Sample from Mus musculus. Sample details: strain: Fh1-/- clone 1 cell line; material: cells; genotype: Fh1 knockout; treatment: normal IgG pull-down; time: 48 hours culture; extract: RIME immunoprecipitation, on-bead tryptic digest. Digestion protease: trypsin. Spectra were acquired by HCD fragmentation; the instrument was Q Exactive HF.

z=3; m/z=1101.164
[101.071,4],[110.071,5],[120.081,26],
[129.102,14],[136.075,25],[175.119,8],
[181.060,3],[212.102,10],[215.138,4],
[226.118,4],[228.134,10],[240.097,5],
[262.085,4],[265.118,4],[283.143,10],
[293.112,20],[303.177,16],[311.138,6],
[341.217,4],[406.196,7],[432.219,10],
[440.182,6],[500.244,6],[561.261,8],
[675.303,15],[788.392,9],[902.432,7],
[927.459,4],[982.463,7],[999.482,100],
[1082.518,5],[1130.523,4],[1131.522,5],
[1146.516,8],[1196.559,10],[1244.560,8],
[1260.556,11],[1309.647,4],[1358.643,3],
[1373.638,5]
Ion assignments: 175.12 is y1 +R; 303.18 is y2 +Q; 432.22 is y3 +E; 561.26 is y4 +E; 675.30 is y5 +N; 788.39 is y6 +L; 902.43 is y7 +N; 999.48 is y8 +P; 500.24 is y8++; 1146.52 is y9 +M[Oxidation]; 1260.56 is y10 +N; 1373.64 is y11 +L; 982.46 is y8-NH3; 1082.52 is y9-CH4SO; 1196.56 is y10-CH4SO; 1309.65 is y11-CH4SO; 212.10 is PN internal; 228.13 is LN internal; 262.09 is NM[Oxidation] internal; 265.12 is YE-CO internal; 283.14 is FY-CO internal; 293.11 is YE internal; 311.14 is FY internal; 341.22 is ILN internal; 406.20 is YEI internal; 440.18 is FYE internal; 101.07 is immonium Q; 120.08 is immonium F; 136.08 is immonium Y
Putative peptide: ADNNFN[Deamidated]KEQQNAFYEILNM[Oxidation]PNLNEEQR picked at isotope +1
Reliability: 15%
Alternative assignments: ADNN[Deamidated]FNKEQQNAFYEILNM[Oxidation]PNLNEEQR picked at isotope +1 (confidence 15%); ADNNFN[Deamidated]KEQQN[Deamidated]AFYEILNM[Oxidation]PNLNEEQR (confidence 5%); ADNN[Deamidated]FNKEQQN[Deamidated]AFYEILNM[Oxidation]PNLNEEQR (confidence 5%); something unlisted (confidence 60%)
Measured neutral mass: 3300.470 Da (M+1 peak)